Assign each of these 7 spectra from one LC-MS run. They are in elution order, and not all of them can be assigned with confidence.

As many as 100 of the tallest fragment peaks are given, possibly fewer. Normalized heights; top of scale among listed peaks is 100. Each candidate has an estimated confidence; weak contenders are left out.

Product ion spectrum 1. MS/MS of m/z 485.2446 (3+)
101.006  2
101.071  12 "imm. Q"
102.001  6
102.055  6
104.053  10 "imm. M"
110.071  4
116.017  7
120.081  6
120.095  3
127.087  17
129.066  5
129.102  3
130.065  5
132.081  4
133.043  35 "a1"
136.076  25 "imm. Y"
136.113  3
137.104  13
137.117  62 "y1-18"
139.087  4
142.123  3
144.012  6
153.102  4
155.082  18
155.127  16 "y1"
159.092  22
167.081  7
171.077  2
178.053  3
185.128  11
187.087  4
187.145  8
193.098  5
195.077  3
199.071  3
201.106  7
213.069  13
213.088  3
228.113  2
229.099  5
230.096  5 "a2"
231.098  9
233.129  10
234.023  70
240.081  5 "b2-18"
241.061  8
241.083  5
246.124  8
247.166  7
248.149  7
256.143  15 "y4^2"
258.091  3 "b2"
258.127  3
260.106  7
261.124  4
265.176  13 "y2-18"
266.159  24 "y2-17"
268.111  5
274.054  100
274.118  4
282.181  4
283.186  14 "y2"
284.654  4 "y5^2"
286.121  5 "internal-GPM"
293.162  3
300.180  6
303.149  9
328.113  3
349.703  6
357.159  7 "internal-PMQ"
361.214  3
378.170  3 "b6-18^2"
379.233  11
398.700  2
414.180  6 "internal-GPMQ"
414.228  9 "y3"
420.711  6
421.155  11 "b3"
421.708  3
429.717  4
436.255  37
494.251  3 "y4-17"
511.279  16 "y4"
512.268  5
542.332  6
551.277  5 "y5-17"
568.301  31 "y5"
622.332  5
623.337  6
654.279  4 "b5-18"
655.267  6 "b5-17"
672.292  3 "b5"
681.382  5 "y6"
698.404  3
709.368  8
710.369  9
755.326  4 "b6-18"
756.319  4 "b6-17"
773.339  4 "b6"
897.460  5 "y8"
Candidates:
1. C[+57.0215]PYK[+8.0142]DTLGPMQK[+8.0142] (confidence 0.99)
Elemental formula: C50[13C]12H100N12[15N]4O19S2

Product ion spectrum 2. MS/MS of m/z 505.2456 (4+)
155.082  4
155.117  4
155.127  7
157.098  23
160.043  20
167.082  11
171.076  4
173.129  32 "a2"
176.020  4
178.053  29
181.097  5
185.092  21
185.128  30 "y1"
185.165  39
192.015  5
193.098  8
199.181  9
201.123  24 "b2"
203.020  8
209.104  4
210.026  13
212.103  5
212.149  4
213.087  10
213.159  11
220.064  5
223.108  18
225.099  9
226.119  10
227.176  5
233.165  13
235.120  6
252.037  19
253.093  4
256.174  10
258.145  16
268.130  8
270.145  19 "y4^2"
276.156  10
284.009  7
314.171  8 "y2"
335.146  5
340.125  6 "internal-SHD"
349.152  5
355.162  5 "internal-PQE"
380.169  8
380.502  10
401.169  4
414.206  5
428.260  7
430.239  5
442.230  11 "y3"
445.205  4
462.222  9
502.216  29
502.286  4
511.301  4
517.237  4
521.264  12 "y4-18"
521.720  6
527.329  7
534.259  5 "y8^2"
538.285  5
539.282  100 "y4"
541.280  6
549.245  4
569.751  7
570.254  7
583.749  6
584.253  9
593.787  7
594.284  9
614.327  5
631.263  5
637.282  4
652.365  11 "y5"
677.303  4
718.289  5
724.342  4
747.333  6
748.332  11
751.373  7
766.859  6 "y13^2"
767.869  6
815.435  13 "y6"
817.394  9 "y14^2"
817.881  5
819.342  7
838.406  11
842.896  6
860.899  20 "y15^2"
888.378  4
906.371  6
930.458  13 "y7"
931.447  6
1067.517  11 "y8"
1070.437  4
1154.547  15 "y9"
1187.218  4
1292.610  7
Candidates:
1. LSPSTSGPHSHDYLPQER[+10.0083] (confidence 0.99)
Elemental formula: C80[13C]6H130N22[15N]4O30

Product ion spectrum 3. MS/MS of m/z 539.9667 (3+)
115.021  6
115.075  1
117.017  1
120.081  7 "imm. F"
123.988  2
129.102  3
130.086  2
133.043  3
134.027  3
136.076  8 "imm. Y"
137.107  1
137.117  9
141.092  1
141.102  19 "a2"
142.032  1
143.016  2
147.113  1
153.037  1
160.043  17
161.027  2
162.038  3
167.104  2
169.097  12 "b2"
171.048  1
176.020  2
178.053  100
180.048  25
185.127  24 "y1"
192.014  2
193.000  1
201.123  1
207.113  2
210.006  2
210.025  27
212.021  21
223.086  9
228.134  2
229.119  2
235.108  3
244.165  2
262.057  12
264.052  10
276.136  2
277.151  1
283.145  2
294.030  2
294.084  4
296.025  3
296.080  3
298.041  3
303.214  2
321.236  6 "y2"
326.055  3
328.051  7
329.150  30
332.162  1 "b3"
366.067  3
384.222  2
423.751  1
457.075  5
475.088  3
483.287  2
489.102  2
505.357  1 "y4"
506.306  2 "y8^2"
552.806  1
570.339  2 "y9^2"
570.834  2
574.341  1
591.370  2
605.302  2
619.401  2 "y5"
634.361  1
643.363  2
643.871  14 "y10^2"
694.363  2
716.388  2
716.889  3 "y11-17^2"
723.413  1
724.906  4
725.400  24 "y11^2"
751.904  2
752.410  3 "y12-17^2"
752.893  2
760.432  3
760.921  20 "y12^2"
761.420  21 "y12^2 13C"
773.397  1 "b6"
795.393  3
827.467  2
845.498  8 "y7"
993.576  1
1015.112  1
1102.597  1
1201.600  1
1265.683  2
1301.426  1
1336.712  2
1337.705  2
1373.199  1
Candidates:
1. PAYFQR[+10.0083]PENALK[+8.0142]R[+10.0083] (confidence 0.99)
Elemental formula: C54[13C]18H112N12[15N]10O19

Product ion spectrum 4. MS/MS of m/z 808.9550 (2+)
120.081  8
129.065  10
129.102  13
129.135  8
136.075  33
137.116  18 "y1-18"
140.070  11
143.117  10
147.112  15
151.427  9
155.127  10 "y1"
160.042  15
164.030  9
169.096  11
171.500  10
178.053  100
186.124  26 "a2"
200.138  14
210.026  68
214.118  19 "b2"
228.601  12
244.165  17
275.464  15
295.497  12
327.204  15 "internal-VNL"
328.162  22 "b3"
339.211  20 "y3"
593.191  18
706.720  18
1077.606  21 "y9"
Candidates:
1. NVNLVLLC[+57.0215]SEK[+8.0142]PSK[+8.0142] (confidence 0.70)
2. none of these (confidence 0.30)

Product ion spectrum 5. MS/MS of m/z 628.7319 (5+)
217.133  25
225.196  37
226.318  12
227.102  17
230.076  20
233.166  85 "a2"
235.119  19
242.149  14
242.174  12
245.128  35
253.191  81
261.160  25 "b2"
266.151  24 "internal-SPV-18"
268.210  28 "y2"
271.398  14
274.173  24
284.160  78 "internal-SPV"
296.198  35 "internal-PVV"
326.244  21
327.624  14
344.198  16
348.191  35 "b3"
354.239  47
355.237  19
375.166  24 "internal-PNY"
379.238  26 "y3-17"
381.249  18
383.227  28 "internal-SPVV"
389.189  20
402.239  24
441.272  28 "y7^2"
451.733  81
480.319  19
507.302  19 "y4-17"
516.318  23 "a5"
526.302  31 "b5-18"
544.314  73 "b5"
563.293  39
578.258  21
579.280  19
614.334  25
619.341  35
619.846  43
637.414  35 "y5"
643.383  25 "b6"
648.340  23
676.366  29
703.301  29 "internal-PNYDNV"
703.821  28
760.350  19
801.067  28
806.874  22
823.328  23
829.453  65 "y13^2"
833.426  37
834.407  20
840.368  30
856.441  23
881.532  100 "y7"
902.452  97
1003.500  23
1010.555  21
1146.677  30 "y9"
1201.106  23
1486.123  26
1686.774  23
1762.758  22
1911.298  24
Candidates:
1. FLSPVVPNYDNVHPNYHK[+8.0142]EPFLQQLK[+8.0142] (confidence 0.90)
Elemental formula: C135[13C]12H215N33[15N]4O39

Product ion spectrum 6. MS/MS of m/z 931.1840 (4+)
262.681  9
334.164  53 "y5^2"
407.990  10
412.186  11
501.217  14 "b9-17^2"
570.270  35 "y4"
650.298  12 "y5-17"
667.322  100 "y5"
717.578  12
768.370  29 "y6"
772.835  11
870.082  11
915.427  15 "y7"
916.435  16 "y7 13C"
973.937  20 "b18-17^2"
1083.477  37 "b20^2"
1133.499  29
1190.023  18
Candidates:
1. MSFSSNLNHYGMTHVASVSDVLLDNSFTPPC[+57.0215]QR[+10.0083] (confidence 0.60)
2. none of these (confidence 0.40)

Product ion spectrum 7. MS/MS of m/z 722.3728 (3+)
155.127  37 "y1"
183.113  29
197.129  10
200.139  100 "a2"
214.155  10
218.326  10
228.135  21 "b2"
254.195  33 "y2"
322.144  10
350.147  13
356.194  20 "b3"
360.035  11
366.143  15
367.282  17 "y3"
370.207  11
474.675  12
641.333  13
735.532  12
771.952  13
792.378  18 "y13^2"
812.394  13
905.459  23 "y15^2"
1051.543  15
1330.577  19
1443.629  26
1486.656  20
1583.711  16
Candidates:
1. NLQLLMDR[+10.0083]VDEMSQDIVK[+8.0142] (confidence 0.90)
Elemental formula: C78[13C]12H155N19[15N]6O31S2

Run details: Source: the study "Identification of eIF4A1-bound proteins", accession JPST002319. The material is from Homo sapiens. Sample conditions: strain: HEK293; material: cells; extract: streptavidin pulldown; silac mix: light naive cells vs heavy SBP-tagged eIF4A1-expressing cells. Proteins were subjected to digestion with trypsin. The spectra were recorded on Q Exactive.